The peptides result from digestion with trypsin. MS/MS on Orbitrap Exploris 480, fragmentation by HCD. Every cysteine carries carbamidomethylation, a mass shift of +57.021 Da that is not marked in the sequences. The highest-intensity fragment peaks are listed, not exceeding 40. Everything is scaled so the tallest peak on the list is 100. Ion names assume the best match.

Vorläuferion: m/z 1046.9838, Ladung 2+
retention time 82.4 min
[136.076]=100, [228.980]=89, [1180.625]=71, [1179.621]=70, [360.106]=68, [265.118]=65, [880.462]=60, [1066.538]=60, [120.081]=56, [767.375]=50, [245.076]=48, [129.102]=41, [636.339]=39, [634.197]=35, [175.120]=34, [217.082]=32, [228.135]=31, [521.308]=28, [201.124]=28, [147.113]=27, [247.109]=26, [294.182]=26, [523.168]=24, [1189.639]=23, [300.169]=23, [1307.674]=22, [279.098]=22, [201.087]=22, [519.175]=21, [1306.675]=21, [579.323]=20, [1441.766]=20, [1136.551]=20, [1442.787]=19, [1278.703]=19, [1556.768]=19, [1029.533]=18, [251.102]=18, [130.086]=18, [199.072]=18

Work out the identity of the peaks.
y1 at 147.11; y2 at 294.18; y4 at 521.31; y5 at 636.34; y6 at 767.38; y7 at 880.46; y8 at 1066.54; y9 at 1179.62; y10 at 1278.70; y11 at 1441.77; y12 at 1556.77; y1-H2O at 129.10; y1-NH3 at 130.09; b4-H2O at 519.18; b5-H2O at 634.20; a2 at 265.12; internal-DE-CO at 217.08; internal-NL at 228.14; internal-DE at 245.08; internal-YD-CO at 251.10; internal-YD at 279.10; internal-LW at 300.17; internal-DED at 360.11; internal-YDED at 523.17; immonium F at 120.08; immonium Y at 136.08; y9 M+1 at 1180.63

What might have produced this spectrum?
EYDEDYVLWLMDNLFK
Confidence: 0.99
Other contenders: none in contention

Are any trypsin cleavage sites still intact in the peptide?
Zero.

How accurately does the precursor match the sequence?
The theoretical m/z is 1046.9822, which gives an error of +1.5 ppm.

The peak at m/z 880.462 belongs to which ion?
The m/z 880.462 peak is y7, meaning the last 7 residues (LMDNLFK), charge 1+.

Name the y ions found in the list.
y1, y2, y4, y5, y6, y7, y8, y9, y10, y11 and y12.